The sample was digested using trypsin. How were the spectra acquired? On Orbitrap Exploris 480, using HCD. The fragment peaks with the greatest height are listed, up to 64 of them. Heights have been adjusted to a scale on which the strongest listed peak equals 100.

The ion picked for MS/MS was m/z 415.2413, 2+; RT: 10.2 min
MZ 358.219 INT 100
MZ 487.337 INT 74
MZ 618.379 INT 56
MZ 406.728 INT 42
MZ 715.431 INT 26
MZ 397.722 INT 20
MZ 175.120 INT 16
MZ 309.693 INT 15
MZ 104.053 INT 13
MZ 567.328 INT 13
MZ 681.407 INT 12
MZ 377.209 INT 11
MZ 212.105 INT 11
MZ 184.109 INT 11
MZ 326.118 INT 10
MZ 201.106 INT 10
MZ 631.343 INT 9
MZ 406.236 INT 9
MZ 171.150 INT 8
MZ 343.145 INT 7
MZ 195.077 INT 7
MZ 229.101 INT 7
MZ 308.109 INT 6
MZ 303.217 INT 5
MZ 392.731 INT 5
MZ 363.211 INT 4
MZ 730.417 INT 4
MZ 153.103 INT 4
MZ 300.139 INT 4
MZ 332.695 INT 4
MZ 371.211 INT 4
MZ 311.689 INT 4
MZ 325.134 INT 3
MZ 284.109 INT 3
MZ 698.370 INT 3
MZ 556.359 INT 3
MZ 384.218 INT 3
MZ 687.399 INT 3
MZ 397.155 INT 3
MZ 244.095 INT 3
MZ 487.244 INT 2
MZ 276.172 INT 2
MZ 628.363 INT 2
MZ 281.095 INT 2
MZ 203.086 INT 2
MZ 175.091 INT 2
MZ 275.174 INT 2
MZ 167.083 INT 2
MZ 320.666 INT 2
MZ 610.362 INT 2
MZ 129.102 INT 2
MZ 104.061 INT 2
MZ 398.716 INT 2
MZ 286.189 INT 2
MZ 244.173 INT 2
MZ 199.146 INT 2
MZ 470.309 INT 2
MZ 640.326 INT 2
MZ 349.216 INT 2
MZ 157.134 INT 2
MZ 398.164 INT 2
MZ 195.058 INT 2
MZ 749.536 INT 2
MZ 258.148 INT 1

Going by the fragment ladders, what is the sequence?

A neutral mass of 828.468 Da follows from the precursor at m/z 415.2413 with charge 2+.

y series (read from the C-terminus; start 19.018, water plus a proton):
y1 175.120: +156.102 = R
y2 303.217: +128.097 = K
y4 487.337: +184.120 = a gap consistent with A + L/I
y5 618.379: +131.042 = M
y6 715.431: +97.052 = P
From the last y ion up to MH+: 114.04 = N

In the b series, reading runs from the N-terminus and begins at a proton (1.007):
b2 212.105: +211.098 = a gap consistent with N + P
b3 343.145: +131.040 = M

Reading, N- to C-terminus: NPM<184.120>KR (unresolved stretches are given as masses).

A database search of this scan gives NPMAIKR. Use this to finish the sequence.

- AI: calculated 184.121, observed 184.120
Peptide mass: 828.464 Da (calculated).

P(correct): 0.99
Interpreted peaks: 358.219 [y6(2+)] | 487.337 [y4] | 618.379 [y5] | 406.728 [prec-NH3(2+)] | 715.431 [y6] | 175.120 [y1] | 309.693 [y5(2+)] | 104.053 [imm(M)] | 212.105 [b2] | 184.109 [a2] | 326.118 [b3-NH3] | 201.106 [internal-PM-CO] | 406.236 [prec-H2O(2+)] | 343.145 [b3] | 195.077 [b2-NH3] | 229.101 [internal-PM] | 303.217 [y2] | 300.139 [internal-PMA] | 325.134 [b3-H2O] | 397.155 [b4-NH3] | 203.086 [internal-MA] | 175.091 [internal-MA-CO] | 286.189 [y2-NH3] | 244.173 [y4(2+)] | 470.309 [y4-NH3]